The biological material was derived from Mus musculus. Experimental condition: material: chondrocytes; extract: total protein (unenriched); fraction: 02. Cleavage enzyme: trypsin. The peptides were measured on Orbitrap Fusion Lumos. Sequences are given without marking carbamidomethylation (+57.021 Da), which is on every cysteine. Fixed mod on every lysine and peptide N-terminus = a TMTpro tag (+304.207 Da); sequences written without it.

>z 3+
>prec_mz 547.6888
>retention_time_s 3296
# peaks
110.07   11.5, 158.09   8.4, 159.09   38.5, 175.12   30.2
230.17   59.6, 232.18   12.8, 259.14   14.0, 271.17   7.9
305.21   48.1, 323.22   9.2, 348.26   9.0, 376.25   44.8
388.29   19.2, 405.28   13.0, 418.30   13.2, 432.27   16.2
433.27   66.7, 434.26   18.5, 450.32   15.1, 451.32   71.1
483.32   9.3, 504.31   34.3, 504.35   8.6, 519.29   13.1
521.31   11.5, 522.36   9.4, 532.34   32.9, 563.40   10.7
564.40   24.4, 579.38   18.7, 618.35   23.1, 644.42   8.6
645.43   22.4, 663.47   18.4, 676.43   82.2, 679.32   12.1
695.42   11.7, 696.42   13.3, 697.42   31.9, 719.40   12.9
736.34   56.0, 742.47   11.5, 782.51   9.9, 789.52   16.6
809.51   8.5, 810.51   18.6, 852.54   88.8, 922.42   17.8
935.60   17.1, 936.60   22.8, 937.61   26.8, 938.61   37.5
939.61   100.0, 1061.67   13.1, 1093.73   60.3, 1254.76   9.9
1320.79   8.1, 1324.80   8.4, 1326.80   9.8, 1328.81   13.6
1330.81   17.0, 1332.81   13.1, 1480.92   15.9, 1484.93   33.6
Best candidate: KDIPGAK
P(correct): 0.99
Lower-ranked matches: none in contention
Monoisotopic mass: 1640.0443 Da; Explained intensity: 22%; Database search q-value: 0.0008; Source protein: Protein O-mannosyl-transferase TMTC3 (Tmtc3, Q8BRH0)
What each peak is: 852.54 [b2] | 676.43 [y4] | 451.32 [y1] | 305.21 [whole tag] | 579.38 [y3] | 789.52 [y5] | 522.36 [y2] | 483.32 [b3 2+] | 504.35 [y2-H2O]